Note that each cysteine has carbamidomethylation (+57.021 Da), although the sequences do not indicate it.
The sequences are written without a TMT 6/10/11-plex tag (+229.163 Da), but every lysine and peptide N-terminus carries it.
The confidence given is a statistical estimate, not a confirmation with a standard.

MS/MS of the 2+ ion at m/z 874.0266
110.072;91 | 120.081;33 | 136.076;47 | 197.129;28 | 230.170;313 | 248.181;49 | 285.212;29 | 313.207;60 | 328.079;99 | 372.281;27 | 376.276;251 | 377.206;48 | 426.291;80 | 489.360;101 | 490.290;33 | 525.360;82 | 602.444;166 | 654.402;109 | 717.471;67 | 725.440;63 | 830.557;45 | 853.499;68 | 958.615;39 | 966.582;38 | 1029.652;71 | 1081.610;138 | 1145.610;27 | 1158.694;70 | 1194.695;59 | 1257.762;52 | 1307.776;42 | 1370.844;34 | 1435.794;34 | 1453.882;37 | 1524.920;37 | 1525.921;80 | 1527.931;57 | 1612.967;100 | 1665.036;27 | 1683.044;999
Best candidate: M(ox)LVEAQLDLLK
Conf.: firm
Modified residues: oxidation on M1
Chemical formula: C73[13C]8H141N15[15N]2O22S
Mass error: +1.1 ppm
Share of listed intensity explained: 52%
Bonds covered: 10 of 10
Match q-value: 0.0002
Measured neutral mass: 1746.039 Da
Residues whose order the peaks leave open: none
Fragment matches:
intact tag: 230.170
y1: 376.276
y3: 602.444
b8-CH4SO: 1081.610
b4-CH4SO: 654.402
y2: 489.360
b3-CH4SO: 525.360
b2-CH4SO: 426.291
y7: 1029.652
y8: 1158.694
b6-CH4SO: 853.499
y4: 717.471
b5-CH4SO: 725.440
b9-CH4SO: 1194.695
y9: 1257.762
b1: 377.206
y5: 830.557
b10-CH4SO: 1307.776
y6: 958.615
b7-CH4SO: 966.582
y10: 1370.844
b2: 490.290
b8: 1145.610

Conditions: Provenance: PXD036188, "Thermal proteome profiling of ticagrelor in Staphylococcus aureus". Organism: Staphylococcus aureus. Protease for the digest: trypsin. Instrument used: Q Exactive.